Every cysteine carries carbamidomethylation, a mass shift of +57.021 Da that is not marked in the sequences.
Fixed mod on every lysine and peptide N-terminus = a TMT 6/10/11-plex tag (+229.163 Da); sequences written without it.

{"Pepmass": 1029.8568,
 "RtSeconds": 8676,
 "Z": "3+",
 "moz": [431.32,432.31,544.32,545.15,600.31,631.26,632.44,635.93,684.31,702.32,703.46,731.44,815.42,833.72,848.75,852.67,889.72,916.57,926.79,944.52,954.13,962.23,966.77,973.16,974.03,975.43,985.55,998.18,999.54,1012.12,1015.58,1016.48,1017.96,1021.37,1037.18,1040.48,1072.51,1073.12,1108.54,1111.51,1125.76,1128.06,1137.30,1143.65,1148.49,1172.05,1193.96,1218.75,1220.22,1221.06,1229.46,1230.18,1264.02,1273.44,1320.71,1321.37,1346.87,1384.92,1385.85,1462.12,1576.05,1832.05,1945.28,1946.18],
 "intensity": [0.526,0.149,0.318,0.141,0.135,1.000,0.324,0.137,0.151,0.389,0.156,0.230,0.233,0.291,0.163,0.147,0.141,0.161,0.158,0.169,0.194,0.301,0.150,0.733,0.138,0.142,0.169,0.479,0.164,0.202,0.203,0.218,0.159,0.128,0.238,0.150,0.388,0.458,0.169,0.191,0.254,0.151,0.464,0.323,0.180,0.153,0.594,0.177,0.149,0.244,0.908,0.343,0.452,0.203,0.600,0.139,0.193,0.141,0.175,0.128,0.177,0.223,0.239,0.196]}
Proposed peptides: {"GLAECTTGQAQDLEQIQAELASLQQR": "near certain, 99%"}
Bond coverage: 14 of 25; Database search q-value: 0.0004; Taxon: Paratrimastix pyriformis; Order not shown by the fragments: G1-E4, C5-A10, L13-E14, Q24-R26
Fragment ions:
- y3, 431.32
- y3 M+1, 432.31
- y4, 544.32
- y4 M+1, 545.15
- b4, 600.31
- y5, 631.26
- y5 M+1, 632.44
- y6-18, 684.31
- y6, 702.32
- y6 M+1, 703.46
- b12^2, 731.44
- y7, 815.42
- b14^2, 852.67
- b15^2, 916.57
- y8, 944.52
- b7 or y17-18^2, 962.23
- b16^2, 973.16
- y9, 1015.58
- b17^2, 1037.18
- b18^2, 1072.51
- b19-18^2, 1128.06
- b19^2, 1137.30
- y10, 1143.65
- b20^2, 1193.96
- b10, 1218.75
- b21-18^2, 1220.22
- b21^2, 1229.46
- b11, 1346.87
- b15, 1832.05

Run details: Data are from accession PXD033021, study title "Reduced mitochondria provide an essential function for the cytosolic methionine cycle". The sample analysed here came from Paratrimastix pyriformis. Sample conditions: material: cells; tmt channels: differential centrifugation subcellular fractions (LOPIT). Protein digestion was performed with trypsin. The peptide ions were fragmented by CID; the mass spectrometer was Orbitrap Fusion. Fragments were measured at unit resolution, so match them within 0.5 m/z.